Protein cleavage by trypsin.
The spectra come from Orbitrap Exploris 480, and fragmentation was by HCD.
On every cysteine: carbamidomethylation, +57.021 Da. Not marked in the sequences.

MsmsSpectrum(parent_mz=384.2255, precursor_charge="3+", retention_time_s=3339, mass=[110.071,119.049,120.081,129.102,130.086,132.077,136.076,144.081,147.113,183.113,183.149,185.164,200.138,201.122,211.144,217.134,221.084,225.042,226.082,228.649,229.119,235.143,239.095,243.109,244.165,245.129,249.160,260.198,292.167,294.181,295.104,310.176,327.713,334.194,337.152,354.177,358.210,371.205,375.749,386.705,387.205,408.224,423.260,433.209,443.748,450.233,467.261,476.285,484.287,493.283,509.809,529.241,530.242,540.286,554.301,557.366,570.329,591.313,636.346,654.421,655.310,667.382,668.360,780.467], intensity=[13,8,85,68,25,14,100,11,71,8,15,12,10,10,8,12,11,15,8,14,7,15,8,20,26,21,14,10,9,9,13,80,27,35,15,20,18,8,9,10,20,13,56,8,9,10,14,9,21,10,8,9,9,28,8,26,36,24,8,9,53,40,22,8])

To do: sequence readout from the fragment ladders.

Precursor m/z = 384.2255, charge = 3+, neutral mass = 1149.655 Da.

From the C-terminus, the y series, with water plus one proton (19.018) as its origin:
y1 147.113: +128.095 = K
y2 310.176: +163.063 = Y
y3 423.260: +113.084 = L/I
y4 570.329: +147.069 = F
y5 667.382: +97.053 = P
y6 780.467: +113.085 = L/I
Remainder from the last y ion to MH+: 370.19 = an unresolved gap

Reading the b ions from the N-terminus, with a proton (1.007) as the start:
b2 243.109: +242.102 = perhaps N + Q (order unknown)
b3 371.205: +128.096 = K
b4 484.287: +113.082 = L/I

These singly charged ions give only part of the sequence: {242.102}KLPFLYK. Read L as L or I.

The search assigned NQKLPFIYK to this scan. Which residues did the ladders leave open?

Gap 242.102 -> NQ (242.102)
The peptide's calculated mass is 1149.655 Da.

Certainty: 99%
Labelled peaks: 136.076 is imm. Y, 120.081 is imm. F, 310.176 is y(2), 147.113 is y(1), 129.102 is y(1)-H2O, 423.260 is y(3), 667.382 is y(5), 570.329 is y(4), 334.194 is y(5)++, 130.086 is y(1)-NH3, 245.129 is int. PF, 484.287 is b(4), 243.109 is b(2), 354.177 is b(3)-NH3, 358.210 is int. LPF, 183.149 is int. LP-CO, 467.261 is b(4)-NH3, 217.134 is int. PF-CO, 292.167 is y(2)-H2O, 371.205 is b(3), 780.467 is y(6), 211.144 is int. LP, 226.082 is b(2)-NH3